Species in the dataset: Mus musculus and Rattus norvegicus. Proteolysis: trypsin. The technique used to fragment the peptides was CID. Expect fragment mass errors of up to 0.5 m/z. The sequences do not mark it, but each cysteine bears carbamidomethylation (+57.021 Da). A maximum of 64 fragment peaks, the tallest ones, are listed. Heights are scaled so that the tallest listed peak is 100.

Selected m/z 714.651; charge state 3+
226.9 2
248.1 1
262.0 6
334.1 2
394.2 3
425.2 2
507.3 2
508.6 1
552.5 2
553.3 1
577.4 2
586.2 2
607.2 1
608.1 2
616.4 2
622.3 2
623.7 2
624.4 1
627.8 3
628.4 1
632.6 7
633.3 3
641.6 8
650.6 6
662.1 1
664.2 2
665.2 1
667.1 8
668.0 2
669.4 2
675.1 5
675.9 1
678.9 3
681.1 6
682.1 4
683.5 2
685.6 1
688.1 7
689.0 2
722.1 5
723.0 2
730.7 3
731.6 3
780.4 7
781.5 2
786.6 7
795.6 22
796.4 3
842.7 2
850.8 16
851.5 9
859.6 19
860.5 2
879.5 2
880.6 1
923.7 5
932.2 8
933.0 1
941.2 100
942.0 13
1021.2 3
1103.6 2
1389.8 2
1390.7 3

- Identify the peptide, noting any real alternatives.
  TCYQEQTQSHVSWLCSK (prob. 0.99)

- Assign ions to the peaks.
  b2+ 262.0; y3+ 394.2; y4+ 507.3; y15+++ 627.8; b10++ 632.6; y11++ 667.1; y16+++ 681.1; y12++ 730.7; y6+ 780.4; y6+ 13C 781.5; y13++ 795.6; y14-H2O++ or y14-NH3++ 850.8; y14++ 859.6; y15-H2O++ 932.2; y15++ 941.2

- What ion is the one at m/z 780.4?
  The m/z 780.4 peak is y6+, meaning the last 6 residues (SWLCSK), charge 1+.